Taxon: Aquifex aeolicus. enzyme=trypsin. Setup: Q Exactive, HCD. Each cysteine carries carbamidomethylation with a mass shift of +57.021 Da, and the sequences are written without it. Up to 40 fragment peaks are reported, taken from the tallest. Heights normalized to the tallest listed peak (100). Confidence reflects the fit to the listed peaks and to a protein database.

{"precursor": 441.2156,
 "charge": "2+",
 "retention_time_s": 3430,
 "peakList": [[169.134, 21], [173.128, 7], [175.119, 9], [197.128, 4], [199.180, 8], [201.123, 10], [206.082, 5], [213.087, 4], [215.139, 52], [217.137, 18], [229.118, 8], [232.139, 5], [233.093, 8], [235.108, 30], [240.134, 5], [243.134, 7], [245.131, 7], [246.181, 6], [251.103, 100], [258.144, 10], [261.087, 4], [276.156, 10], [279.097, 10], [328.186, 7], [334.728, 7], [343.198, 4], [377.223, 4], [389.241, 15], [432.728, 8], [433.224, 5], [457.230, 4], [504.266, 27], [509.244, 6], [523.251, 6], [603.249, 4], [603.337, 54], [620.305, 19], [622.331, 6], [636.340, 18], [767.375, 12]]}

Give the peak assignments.
201.123 internal DL-CO, 215.139 internal LE-CO, 229.118 internal DL, 243.134 internal LE, 251.103 a2, 258.144 y2-H2O, 261.087 b2-H2O, 276.156 y2, 279.097 b2, 328.186 internal VDL, 389.241 y3, 457.230 internal VDLE, 504.266 y4, 603.337 y5

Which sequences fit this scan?
#1 DYVDLEK | 98%

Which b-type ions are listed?
b2.